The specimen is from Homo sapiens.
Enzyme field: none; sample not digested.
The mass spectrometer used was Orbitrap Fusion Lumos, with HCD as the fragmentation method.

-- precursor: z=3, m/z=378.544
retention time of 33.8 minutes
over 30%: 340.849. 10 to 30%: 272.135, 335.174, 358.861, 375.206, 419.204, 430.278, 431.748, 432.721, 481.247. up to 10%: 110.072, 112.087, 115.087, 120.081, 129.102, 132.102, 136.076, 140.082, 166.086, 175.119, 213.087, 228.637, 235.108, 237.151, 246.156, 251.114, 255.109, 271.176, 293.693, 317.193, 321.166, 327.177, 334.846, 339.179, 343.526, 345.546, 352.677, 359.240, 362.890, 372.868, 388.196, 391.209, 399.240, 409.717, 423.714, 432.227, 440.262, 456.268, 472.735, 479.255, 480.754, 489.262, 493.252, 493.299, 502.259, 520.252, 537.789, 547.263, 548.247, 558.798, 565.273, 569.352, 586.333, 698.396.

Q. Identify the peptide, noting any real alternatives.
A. RDFERAARL
Confidence in the match: 99%
Other possibilities: none in contention

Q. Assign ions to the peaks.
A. 272.135 b_2, 430.278 y_4, 431.748 y_7^2, 419.204 b_3, 120.081 Imm-F, 548.247 b_4, 489.262 y_8^2, 372.868 precursor-17^3, 359.240 y_3, 520.252 a_4, 352.677 b_5^2, 423.714 b_7^2, 569.352 y_5-17, 293.693 y_5^2, 480.754 y_8-17^2, 112.087 Imm-R-17, 391.209 a_3, 698.396 y_6-17, 255.109 b_2-17, 493.252 b_8-17^2, 271.176 y_2-17, 388.196 b_6^2, 132.102 y_1

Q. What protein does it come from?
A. Tetratricopeptide repeat protein 36 (TTC36, A6NLP5), residues 144 to 152.